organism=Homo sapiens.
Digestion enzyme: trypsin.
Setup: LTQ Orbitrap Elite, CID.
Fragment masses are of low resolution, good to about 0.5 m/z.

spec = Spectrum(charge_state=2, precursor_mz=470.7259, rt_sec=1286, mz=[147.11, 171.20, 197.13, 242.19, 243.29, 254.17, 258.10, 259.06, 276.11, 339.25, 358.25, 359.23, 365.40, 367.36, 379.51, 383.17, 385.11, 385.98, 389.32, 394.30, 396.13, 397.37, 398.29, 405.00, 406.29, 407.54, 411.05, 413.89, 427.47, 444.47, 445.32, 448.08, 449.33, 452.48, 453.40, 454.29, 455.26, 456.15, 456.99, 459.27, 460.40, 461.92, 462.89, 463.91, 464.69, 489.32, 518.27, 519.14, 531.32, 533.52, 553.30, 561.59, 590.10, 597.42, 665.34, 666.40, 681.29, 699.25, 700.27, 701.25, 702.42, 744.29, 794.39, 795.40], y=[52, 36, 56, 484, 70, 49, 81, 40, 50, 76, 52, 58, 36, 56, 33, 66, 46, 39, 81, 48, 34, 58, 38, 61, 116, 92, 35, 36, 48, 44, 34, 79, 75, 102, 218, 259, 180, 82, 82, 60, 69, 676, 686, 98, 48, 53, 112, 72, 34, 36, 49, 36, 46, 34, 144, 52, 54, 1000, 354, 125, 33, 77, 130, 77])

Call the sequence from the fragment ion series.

With a charge of 2+, the precursor at m/z 470.7259 amounts to 939.437 Da as a neutral molecule.

y series from the C-terminal end, starting value H2O + H+ (19.018):
y1 147.11: +128.09 = K/Q
y2 276.11: +129.00 = E
y? 699.25: +423.14 = an unread stretch
Remainder from the last y ion to MH+: 241.19 = a gap consistent with K/Q + L/I

b series, read from the N-terminus, starting from a proton (1.007):
b2 242.19: +241.18 = a gap consistent with K/Q + L/I
b3 389.32: +147.13 = F
b4 518.27: +128.95 = E
b5 665.34: +147.07 = maybe F, or M(+15.99)
b6 794.39: +129.05 = E
From the final b ion to the full peptide (MH+, water subtracted): 128.04 = K/Q

From these steps alone: [gap 241.18]FE[gap 147.07]E(K/Q).

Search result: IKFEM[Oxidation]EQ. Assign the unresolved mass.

IK weighs 241.179, for the gap of 241.18.
M[Oxidation] weighs 147.035, for the gap of 147.07.
Whole peptide: calculated 939.437 Da, measured 939.437.

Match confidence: 99%
Marked peaks: 147.11 (y(1)); 242.19 (b(2)); 258.10 (y(2)-H2O); 276.11 (y(2)); 389.32 (b(3)); 461.92 (parent-H2O^2+); 518.27 (b(4)); 665.34 (b(5)); 666.40 (b(5) isotope); 681.29 (y(5)-H2O); 699.25 (y(5)); 700.27 (y(5) isotope); 794.39 (b(6)); 795.40 (b(6) isotope)